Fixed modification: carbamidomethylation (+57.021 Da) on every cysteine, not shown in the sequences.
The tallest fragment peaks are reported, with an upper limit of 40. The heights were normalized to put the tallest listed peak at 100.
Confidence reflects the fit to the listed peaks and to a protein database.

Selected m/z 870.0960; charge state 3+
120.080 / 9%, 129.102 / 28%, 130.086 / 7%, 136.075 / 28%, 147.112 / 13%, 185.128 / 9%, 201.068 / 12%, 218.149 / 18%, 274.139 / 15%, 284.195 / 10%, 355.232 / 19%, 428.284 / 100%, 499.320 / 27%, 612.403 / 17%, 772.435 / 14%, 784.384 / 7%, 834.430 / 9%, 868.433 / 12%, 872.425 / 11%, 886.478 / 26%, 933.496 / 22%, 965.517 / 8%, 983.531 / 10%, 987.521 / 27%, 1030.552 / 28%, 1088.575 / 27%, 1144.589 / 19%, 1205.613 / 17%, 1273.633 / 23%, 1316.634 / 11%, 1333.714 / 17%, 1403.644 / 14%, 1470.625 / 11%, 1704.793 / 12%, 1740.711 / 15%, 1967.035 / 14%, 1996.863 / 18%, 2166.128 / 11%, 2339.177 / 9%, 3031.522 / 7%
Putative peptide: none found
Neutral mass: 2607.266 Da

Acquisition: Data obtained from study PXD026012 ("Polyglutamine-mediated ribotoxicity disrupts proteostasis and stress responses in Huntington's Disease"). Species listed for the study: Homo sapiens and Mus musculus. Digested with trypsin. Multiply charged fragments may be listed at their singly charged m/z, since the data were charge-deconvoluted.